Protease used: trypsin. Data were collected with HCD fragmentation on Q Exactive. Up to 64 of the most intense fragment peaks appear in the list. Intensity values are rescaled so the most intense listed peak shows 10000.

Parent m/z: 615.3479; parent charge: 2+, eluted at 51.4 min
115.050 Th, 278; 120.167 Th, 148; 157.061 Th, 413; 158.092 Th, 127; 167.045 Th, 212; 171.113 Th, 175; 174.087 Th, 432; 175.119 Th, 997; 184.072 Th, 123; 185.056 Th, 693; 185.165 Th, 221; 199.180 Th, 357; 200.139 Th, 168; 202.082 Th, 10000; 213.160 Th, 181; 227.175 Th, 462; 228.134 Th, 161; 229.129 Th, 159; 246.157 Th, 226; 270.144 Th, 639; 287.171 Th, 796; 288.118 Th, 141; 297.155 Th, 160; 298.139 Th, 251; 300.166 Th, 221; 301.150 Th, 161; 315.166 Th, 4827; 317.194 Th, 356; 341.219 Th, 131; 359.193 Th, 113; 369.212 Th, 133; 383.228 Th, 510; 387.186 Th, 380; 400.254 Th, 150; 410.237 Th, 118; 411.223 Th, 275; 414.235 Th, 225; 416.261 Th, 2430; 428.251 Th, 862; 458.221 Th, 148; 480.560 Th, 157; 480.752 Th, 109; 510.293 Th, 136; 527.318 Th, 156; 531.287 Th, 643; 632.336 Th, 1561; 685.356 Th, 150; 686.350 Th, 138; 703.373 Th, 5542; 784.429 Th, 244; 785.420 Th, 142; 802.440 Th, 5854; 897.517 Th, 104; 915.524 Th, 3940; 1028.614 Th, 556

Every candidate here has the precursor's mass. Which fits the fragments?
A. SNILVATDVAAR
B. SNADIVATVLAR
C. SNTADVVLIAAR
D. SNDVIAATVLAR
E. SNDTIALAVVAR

Choice A, SNILVATDVAAR.

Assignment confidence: 99%
Fragment assignments:
  158.09 y1-NH3
  171.11 VA internal
  174.09 a2
  175.12 y1
  184.07 b2-H2O
  185.06 b2-NH3
  185.17 LV-CO internal
  199.18 IL-CO internal
  200.14 NI-CO internal
  202.08 b2
  213.16 LV internal
  227.18 IL internal
  228.13 NI internal
  229.13 y2-NH3
  246.16 y2
  287.17 a3
  288.12 ATD internal
  297.16 b3-H2O
  298.14 b3-NH3
  300.17 y3-NH3
  315.17 b3
  317.19 y3
  341.22 NIL internal
  387.19 VATD internal
  400.25 a4
  410.24 b4-H2O
  411.22 b4-NH3
  416.26 y4
  428.25 b4
  510.29 b5-NH3
  527.32 b5
  531.29 y5
  632.34 y6
  685.36 y7-H2O
  686.35 y7-NH3
  703.37 y7
  784.43 y8-H2O
  785.42 y8-NH3
  802.44 y8
  897.52 y9-H2O
  915.52 y9
  1028.61 y10